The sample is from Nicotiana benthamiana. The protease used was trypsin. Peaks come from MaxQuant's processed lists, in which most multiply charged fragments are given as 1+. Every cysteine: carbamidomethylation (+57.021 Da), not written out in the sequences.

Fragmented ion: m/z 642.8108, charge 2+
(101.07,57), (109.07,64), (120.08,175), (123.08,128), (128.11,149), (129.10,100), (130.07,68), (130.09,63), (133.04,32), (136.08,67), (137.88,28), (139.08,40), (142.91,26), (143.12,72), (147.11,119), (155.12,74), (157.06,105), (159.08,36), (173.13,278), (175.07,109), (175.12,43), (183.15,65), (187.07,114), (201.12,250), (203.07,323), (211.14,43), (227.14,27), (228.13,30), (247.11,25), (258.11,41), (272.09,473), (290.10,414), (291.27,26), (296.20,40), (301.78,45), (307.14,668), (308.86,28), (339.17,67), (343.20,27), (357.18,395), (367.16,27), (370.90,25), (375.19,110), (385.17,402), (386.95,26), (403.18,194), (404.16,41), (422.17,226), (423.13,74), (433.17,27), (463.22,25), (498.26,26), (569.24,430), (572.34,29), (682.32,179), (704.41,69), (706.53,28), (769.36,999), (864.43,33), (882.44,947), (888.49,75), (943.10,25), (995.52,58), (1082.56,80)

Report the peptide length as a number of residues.
A total of 11 residues.

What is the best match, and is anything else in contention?
1) SDSIISIFDCK (0.99)

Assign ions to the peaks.
769.36 is y6, 882.44 is y7, 307.14 is y2, 272.09 is b3-H2O, 569.24 is y4, 290.10 is b3, 385.17 is b4-H2O, 203.07 is b2, 173.13 is internal-SI-CO, 201.12 is internal-SI, 422.17 is y3, 403.18 is b4, 682.32 is y5, 120.08 is immonium F, 147.11 is y1, 375.19 is a4, 175.07 is a2, 129.10 is y1-H2O, 1082.56 is y9, 423.13 is internal-FDC, 130.09 is y1-NH3, 995.52 is y8, 404.16 is y3-H2O, 864.43 is y7-H2O, 133.04 is immonium C(cam), 463.22 is internal-SIFD

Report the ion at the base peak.
m/z 769.36 is assigned as y6, that is, the last 6 residues (SIFDCK), charge 1+.

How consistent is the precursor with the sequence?
The mass error is +0.2 ppm, as the calculated m/z is 642.8107.

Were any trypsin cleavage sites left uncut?
It has none.